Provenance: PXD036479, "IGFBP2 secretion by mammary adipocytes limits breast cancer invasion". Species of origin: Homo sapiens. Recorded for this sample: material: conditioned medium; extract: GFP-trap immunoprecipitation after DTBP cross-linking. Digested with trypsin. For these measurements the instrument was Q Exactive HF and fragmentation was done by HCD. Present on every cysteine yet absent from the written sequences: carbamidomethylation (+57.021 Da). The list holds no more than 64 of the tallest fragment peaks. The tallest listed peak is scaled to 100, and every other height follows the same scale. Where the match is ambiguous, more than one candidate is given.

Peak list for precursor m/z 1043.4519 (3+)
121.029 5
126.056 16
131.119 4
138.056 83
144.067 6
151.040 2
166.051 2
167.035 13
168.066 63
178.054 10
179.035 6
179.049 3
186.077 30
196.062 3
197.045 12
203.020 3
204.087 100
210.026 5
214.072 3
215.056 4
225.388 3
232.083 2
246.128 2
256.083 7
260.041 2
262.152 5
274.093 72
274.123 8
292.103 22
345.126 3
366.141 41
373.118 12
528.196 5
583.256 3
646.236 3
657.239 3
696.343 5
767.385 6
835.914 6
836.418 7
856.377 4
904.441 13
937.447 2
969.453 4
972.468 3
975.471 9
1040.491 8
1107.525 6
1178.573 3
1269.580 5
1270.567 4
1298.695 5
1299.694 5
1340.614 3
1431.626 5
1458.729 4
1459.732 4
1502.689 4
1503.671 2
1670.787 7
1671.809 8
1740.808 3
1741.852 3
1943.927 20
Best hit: no confident match